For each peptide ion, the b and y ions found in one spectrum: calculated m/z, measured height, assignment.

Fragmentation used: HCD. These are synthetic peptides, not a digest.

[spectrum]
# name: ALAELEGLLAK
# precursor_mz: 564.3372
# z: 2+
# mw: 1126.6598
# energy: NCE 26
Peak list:
147.113|9 y1
185.128|67 b2
218.150|8 y2
256.166|22 b3
331.234|7 y3
372.237|3 y7++
385.208|15 b4
436.758|2 y8++
444.318|2 y4
472.277|15 y9++
498.292|6 b5
501.340|19 y5
528.819|9 y10++
627.335|4 b6
630.382|32 y6
684.356|2 b7
743.466|42 y7
797.440|7 b8
872.509|35 y8
910.524|3 b9
943.546|100 y9

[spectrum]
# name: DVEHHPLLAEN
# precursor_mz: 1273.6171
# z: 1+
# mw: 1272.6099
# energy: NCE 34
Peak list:
133.061|1 y1
262.103|3 y2
333.140|4 y3
344.145|1 b3
446.225|3 y4
481.204|88 b4
559.309|3 y5
618.263|100 b5
656.361|33 y6
715.316|8 b6
793.420|17 y7
828.400|18 b7
930.479|6 y8
941.484|19 b8
1012.521|11 b9
1141.564|8 b10

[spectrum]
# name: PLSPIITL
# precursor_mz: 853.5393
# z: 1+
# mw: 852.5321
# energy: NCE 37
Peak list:
211.144|100 b2
233.150|10 y2
298.176|87 b3
346.234|3 y3
395.229|16 b4
508.313|13 b5
556.370|3 y5
621.397|2 b6

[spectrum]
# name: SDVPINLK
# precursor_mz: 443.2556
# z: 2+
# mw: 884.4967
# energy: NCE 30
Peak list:
147.113|3 y1
203.066|33 b2
260.197|3 y2
292.692|20 y5++
302.135|4 b3
342.226|3 y6++
374.240|18 y3
399.187|1 b4
487.324|9 y4
584.377|100 y5
683.445|12 y6
798.472|2 y7

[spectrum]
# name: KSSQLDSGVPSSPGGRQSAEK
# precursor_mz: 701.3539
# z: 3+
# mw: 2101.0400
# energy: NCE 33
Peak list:
147.113|34 y1
216.134|35 b2
303.166|11 b3
465.244|43 y9++
508.760|20 y10++
544.309|7 b5
600.802|100 y12++
659.336|17 b6
678.847|10 y14++
722.363|16 y15++
746.368|8 b7
779.876|15 y16++
803.389|46 b8
832.427|10 y8
836.418|16 y17++
900.448|65 y18++
902.458|72 b9
929.480|60 y9
943.964|36 y19++
978.474|9 b20++
987.480|11 y20++
1016.512|19 y10
1103.544|17 y11
1200.597|51 y12

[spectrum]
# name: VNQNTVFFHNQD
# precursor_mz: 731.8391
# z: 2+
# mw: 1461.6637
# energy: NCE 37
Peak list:
134.045|7 y1
214.119|49 b2
342.177|16 b3
376.146|21 y3
513.205|100 y4
660.274|32 y5
807.342|42 y6
906.410|16 y7
1007.458|8 y8
1121.501|8 y9

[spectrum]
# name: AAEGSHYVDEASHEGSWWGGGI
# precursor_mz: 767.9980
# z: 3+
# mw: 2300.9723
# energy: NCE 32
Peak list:
132.102|88 y1
143.081|13 b2
189.123|100 y2
246.145|26 y3
303.166|33 y4
489.246|22 y5
553.237|32 b6
677.787|15 b13++
716.300|41 b7
742.308|38 b14++
770.819|46 b15++
814.335|35 b16++
815.368|29 b8
907.374|15 b17++
930.395|30 b9
1057.435|12 b20++
1059.438|15 b10
1217.507|22 b12

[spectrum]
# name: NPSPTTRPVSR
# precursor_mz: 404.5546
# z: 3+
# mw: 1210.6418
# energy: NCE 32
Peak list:
175.119|7 y1
212.103|7 b2
229.640|4 y4++
262.151|3 y2
299.135|1 b3
307.690|9 y5++
358.214|34 y6++
408.738|48 y7++
457.264|100 y8++
458.272|37 y4
500.780|56 y9++
519.272|1 b10++
549.307|21 y10++
816.469|1 y7

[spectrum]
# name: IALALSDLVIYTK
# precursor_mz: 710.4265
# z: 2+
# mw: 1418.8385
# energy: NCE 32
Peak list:
147.113|6 y1
185.128|100 b2
248.160|13 y2
298.213|54 b3
369.250|33 b4
411.224|35 y3
482.334|2 b5
524.308|30 y4
526.305|1 y9++
569.366|1 b6
618.366|1 y11++
623.376|13 y5
684.393|5 b7
736.460|11 y6
797.477|2 b8
851.487|14 y7
896.545|2 b9
938.519|57 y8
1051.603|42 y9
1122.641|36 y10
1235.725|15 y11
1306.762|7 y12